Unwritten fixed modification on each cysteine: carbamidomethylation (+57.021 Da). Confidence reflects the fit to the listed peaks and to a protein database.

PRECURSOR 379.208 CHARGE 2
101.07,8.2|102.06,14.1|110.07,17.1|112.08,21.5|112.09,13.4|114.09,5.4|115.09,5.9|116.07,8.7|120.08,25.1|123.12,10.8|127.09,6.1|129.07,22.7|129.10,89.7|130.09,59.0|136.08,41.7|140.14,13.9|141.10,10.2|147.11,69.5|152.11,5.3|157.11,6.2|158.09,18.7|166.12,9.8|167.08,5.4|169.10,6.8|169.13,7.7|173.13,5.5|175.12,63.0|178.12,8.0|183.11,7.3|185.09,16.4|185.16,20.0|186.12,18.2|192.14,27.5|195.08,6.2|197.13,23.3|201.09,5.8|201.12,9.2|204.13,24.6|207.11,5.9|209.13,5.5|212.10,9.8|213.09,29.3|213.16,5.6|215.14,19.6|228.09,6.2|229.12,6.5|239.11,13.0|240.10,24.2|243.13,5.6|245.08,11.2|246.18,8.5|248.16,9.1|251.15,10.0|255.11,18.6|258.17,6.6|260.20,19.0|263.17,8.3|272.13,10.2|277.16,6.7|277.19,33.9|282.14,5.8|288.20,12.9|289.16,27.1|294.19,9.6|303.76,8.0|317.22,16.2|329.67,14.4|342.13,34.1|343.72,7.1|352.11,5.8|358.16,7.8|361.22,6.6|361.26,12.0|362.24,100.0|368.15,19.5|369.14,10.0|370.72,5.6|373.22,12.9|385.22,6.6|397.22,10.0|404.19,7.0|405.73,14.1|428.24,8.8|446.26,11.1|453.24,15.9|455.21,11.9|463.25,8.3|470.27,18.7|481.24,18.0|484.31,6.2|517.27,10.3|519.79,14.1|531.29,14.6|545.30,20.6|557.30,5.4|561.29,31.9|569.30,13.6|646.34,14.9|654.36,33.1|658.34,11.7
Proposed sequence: VPDELGK (confidence 0.99)
Chemical formula: C33H56N8O12
Theoretical neutral mass: 756.4018 Da
Explained intensity: 25%
Protein match: GM01152p (Dmel\CG3040, Q9W3T9)
Residues: 53-59
Organism: Drosophila melanogaster
Stretches of unproven order: none
Explained peaks:
129.10  y1-H2O
147.11  y1
130.09  y1-NH3
561.29  y5
204.13  y2
197.13  b2
186.12  y2-H2O
317.22  y3
329.67  y6(2+)
102.06  imm. E
658.34  y6
446.26  y4
428.24  y4-H2O
169.13  a2
Likely interfering peptide: VLDRPSPPTR (3+), giving y1 175.12, b2 213.16, y3 373.22, y4 470.27, y5 557.30, y6 654.36

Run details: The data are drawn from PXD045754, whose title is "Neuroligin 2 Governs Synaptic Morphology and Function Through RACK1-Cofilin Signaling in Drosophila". The sample is from Drosophila melanogaster. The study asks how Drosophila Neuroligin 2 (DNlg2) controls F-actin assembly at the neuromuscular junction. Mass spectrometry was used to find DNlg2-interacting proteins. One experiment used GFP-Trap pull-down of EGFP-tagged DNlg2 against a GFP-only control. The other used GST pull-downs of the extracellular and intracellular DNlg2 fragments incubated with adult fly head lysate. Sample conditions: extract: affinity pull-down. Proteolysis was carried out with trypsin. Fragmentation was carried out by HCD, with Q Exactive as the instrument.